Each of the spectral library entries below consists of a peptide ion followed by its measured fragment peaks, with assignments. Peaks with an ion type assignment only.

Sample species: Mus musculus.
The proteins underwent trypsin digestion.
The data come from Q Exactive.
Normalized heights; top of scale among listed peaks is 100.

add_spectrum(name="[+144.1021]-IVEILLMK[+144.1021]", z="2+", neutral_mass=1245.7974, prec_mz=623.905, mz=[104.053,145.109,199.181,201.124,215.139,227.175,229.118,230.198,243.134,258.193,291.215,340.259,342.202,356.218,357.262,422.255,455.286,458.310,469.302,486.305,535.340,571.394,599.389,648.424,712.473,761.507,825.557,872.541,890.551,989.619], intensity=[10,74,5,4,5,9,13,25,7,52,97,4,29,9,20,100,20,10,4,95,70,7,49,60,22,31,5,8,30,40], assignment=["Imm-M","tag ion","internal IL-CO","internal VE-CO","internal EI-CO","internal IL","internal VE","a1","internal EI","b1","y1","internal ILL","internal VEI","internal EIL","b2","y2","internal VEIL","a3","internal EILL","b3","y3","a4","b4","y4","b5","y5","b6","y6-H2O","y6","y7"])
Confidence: 99%

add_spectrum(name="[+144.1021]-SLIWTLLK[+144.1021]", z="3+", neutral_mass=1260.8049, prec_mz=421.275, mz=[145.108,159.092,187.144,204.145,215.139,232.141,291.214,317.230,327.215,345.225,386.287,404.298,430.314,458.309,517.383,616.392,618.431,644.390,727.427,745.437], intensity=[10,47,14,5,2,31,100,12,5,85,2,96,26,54,25,3,9,5,9,4], assignment=["tag ion","Imm-W","internal TL-CO","a1","internal TL","b1","y1","a2","b2-H2O","b2","y2-H2O","y2","a3","b3","y3","a4","y4","b4","b5-H2O","b5"])
Confidence: 99%